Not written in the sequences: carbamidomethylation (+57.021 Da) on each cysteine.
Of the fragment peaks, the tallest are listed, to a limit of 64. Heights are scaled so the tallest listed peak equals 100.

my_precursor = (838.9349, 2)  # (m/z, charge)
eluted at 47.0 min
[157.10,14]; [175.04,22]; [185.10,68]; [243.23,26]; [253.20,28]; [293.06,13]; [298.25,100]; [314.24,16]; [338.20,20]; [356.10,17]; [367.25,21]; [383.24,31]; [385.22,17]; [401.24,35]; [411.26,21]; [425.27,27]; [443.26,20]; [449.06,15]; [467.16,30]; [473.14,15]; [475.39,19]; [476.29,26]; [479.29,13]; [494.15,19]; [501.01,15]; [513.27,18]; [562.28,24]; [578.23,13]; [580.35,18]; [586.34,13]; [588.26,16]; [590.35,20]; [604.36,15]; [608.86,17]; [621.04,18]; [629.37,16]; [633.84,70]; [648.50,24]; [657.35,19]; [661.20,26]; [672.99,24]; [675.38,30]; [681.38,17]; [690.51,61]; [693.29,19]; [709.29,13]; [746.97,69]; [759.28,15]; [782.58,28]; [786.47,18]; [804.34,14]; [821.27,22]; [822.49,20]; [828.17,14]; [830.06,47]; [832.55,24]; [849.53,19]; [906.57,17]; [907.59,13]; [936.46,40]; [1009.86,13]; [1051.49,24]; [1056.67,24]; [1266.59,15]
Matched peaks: a2 or y1-18 at 157.10, y1 at 175.04, b2 at 185.10, b3 at 298.25, a4 at 383.24, b4 at 411.26, y8^2 at 425.27, y4 at 476.29, y5-18 at 586.34, y12^2 at 590.35, y5 at 604.36, y13^2 at 633.84, y14^2 at 690.51, y15^2 at 746.97, y16^2 at 782.58, parent-18^2 at 830.06, y8 at 849.53, y9 at 936.46, y10 at 1051.49, y13 at 1266.59
Possible sequences:
  IALISGADSGMGKETAR (prob. 0.99)
Matched intensity: 46%
Precursor neutral mass: 1675.855 Da
Stretches of unproven order: G6-A7, G10-G12, E14-A16

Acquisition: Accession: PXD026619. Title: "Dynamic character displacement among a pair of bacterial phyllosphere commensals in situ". The study's record names Rhizobium sp. Leaf68 and Sphingomonas sp. Leaf257. The protease used was trypsin. Spectra were recorded on Orbitrap Fusion using HCD fragmentation. Fragment tolerance: 0.5 m/z.